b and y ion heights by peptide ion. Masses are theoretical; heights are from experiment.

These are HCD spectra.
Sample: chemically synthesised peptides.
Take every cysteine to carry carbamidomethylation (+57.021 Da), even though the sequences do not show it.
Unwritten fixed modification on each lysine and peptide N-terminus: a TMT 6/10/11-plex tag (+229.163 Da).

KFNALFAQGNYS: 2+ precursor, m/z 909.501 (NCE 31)
(269.113, 12.00) y2
(568.236, 10.00) y5
(587.428, 13.00) b1
(590.368, 70.02) b6++
(625.887, 66.99) b7++
(639.273, 5.00) y6
(689.916, 66.99) b8++
(718.427, 52.00) b9++
(734.497, 6.00) b2
(775.448, 100.00) b10++
(786.342, 4.00) y7
(848.539, 14.00) b3
(856.980, 38.99) b11++
(919.577, 21.00) b4
(1032.661, 29.00) b5
(1179.729, 30.00) b6
(1250.766, 21.00) b7
(1378.825, 7.00) b8
(1435.846, 4.00) b9

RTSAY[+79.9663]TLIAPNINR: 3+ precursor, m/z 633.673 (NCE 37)
(175.119, 23.00) y1
(193.639, 3.00) b1++
(244.163, 3.00) b2++
(287.679, 12.00) b3++
(289.162, 5.00) y2
(307.174, 30.00) y5++
(323.198, 18.99) b4++
(342.693, 4.00) y6++
(386.271, 4.00) b1
(402.246, 6.00) y3
(444.713, 50.00) b5++
(487.319, 2.00) b2
(495.236, 91.02) b6++
(516.289, 16.00) y4
(551.778, 64.99) b7++
(574.351, 3.00) b3
(608.320, 20.00) b8++
(613.342, 100.00) y5
(643.839, 13.00) b9++
(645.388, 3.00) b4
(684.379, 77.98) y6
(749.387, 2.00) b11++
(797.463, 39.99) y7
(862.950, 2.00) b13++
(888.418, 2.00) b5
(910.547, 12.00) y8
(989.465, 9.00) b6
(1011.595, 6.00) y9
(1102.550, 10.00) b7
(1215.634, 4.00) b8
(1254.624, 2.00) y10
(1286.671, 3.00) b9
(1325.661, 2.00) y11

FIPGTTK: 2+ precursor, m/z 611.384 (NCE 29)
(366.726, 2.00) y5++
(376.276, 4.00) y1
(377.239, 33.01) b1
(423.268, 3.00) y6++
(477.323, 3.00) y2
(490.323, 74.02) b2
(578.371, 2.00) y3
(635.393, 4.00) y4
(732.445, 100.00) y5
(745.445, 2.00) b5
(845.529, 13.00) y6

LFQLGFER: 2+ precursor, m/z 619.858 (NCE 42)
(175.119, 100.00) y1
(304.162, 8.00) y2
(343.254, 54.98) b1
(451.230, 4.00) y3
(490.323, 37.01) b2
(508.251, 14.00) y4
(618.381, 62.01) b3
(621.336, 12.00) y5
(731.465, 14.00) b4
(749.394, 8.00) y6
(788.487, 35.01) b5
(896.462, 24.00) y7
(935.555, 6.00) b6

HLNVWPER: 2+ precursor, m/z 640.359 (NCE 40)
(175.119, 100.00) y1
(294.150, 6.00) y4++
(367.229, 60.01) b1
(401.214, 34.01) y3
(480.313, 20.00) b2
(587.294, 16.00) y4
(594.356, 79.00) b3
(686.362, 10.00) y5
(693.424, 37.01) b4
(800.405, 13.00) y6
(879.504, 8.00) b5
(913.489, 20.00) y7
(1105.599, 7.00) b7

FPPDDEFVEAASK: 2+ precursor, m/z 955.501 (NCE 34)
(376.276, 11.00) y1
(377.239, 81.98) b1
(463.308, 15.00) y2
(474.291, 7.00) b2
(534.345, 12.00) y3
(605.382, 18.99) y4
(686.371, 13.00) b4
(718.859, 3.00) y11++
(734.425, 15.00) y5
(767.385, 100.00) y12++
(801.398, 11.00) b5
(833.493, 8.00) y6
(930.441, 4.00) b6
(980.561, 6.00) y7
(1077.509, 2.00) b7
(1109.604, 10.00) y8
(1176.578, 2.00) b8
(1224.631, 7.00) y9
(1305.620, 3.00) b9
(1339.658, 2.00) y10
(1376.657, 3.00) b10
(1436.711, 5.00) y11
(1447.694, 1.00) b11
(1533.763, 16.00) y12

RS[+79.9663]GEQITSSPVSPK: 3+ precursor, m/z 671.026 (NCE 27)
(237.168, 6.00) y2++
(277.138, 2.00) b2++
(280.684, 5.00) y3++
(370.171, 6.00) b4++
(376.276, 10.00) y1
(378.744, 52.00) y5++
(386.271, 1.00) b1
(422.260, 13.00) y6++
(434.200, 29.00) b5++
(473.328, 74.02) y2
(490.742, 48.00) b6++
(516.300, 2.00) y8++
(541.266, 20.00) b7++
(553.270, 1.00) b2
(560.361, 68.02) y3
(584.782, 13.00) b8++
(610.291, 100.00) b3
(628.298, 37.01) b9++
(676.824, 5.00) b10++
(726.358, 37.01) b11++
(729.904, 2.00) y12++
(739.334, 4.00) b4
(756.482, 91.99) y5
(769.874, 10.00) b12++
(843.514, 16.00) y6
(867.392, 2.00) b5
(930.546, 16.00) y7
(980.476, 2.00) b6
(1031.593, 13.00) y8
(1144.677, 2.00) y9
(1255.588, 2.00) b9

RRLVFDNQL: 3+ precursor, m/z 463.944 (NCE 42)
(132.102, 31.01) y1
(271.690, 13.00) b2++
(328.232, 7.00) b3++
(377.766, 13.00) b4++
(386.271, 6.00) b1
(451.300, 25.00) b5++
(508.814, 100.00) b6++
(565.835, 43.99) b7++
(629.865, 2.00) b8++

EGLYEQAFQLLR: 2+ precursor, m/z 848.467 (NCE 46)
(175.119, 91.02) y1
(288.203, 13.00) y2
(359.213, 54.98) b1
(401.287, 11.00) y3
(416.234, 71.00) b2
(529.318, 100.00) b3
(676.414, 8.00) y5
(692.382, 85.01) b4
(747.451, 8.00) y6
(821.424, 71.00) b5
(875.510, 16.00) y7
(949.483, 52.98) b6
(1004.552, 7.00) y8
(1020.520, 29.00) b7
(1167.616, 12.00) y9
(1280.700, 1.00) y10
(1295.647, 2.00) b9
(1337.721, 9.00) y11

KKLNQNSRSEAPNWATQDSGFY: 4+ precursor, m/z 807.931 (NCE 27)
(182.081, 25.56) y1
(329.150, 22.22) y2
(386.171, 2.22) y3
(473.203, 2.22) y4
(588.230, 2.22) y5
(625.046, 5.55) b10+++
(648.725, 21.11) b11+++
(716.289, 2.22) y6
(719.090, 32.23) b13+++
(781.116, 44.43) b14+++
(804.795, 89.99) b15+++
(817.336, 3.33) y7
(838.478, 39.99) b16+++
(881.164, 21.11) b17+++
(919.506, 42.21) b18+++
(937.065, 2.22) b10++
(948.517, 24.44) b19+++
(967.524, 100.00) b20+++
(972.583, 4.44) b11++
(1016.547, 18.88) b21+++
(1078.131, 5.55) b13++
(1171.171, 1.11) b14++
(1206.689, 4.44) b15++
(1257.213, 2.22) b16++

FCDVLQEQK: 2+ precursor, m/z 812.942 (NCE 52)
(376.276, 11.00) y1
(377.239, 23.00) b1
(487.298, 3.00) y6++
(504.334, 5.00) y2
(537.269, 13.00) b2
(633.377, 2.00) y3
(652.296, 100.00) b3
(751.365, 9.00) b4
(761.435, 1.00) y4
(864.449, 2.00) b5

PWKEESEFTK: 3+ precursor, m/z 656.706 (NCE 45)
(327.223, 7.00) b1
(376.276, 100.00) y1
(435.784, 18.01) b3++
(477.323, 58.98) y2
(500.305, 21.00) b4++
(513.302, 41.99) b2
(564.826, 25.00) b5++
(608.342, 18.01) b6++
(624.392, 54.00) y3
(672.864, 28.00) b7++
(728.408, 7.00) y8++
(753.434, 16.00) y4
(840.466, 47.00) y5
(969.509, 27.00) y6
(999.603, 4.00) b4
(1098.552, 35.01) y7
(1128.645, 5.00) b5
(1215.677, 6.00) b6
(1344.720, 7.00) b7

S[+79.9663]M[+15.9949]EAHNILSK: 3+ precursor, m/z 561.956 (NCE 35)
(376.276, 26.00) y1
(397.169, 5.00) b1
(441.175, 29.00) b5++
(463.308, 87.99) y2
(470.793, 8.00) y6++
(498.196, 75.98) b6++
(506.311, 3.00) y7++
(554.738, 15.00) b7++
(576.392, 100.00) y3
(611.280, 3.00) b8++
(673.247, 11.00) b3
(689.476, 31.01) y4
(744.284, 18.01) b4
(803.519, 26.00) y5
(881.343, 2.00) b5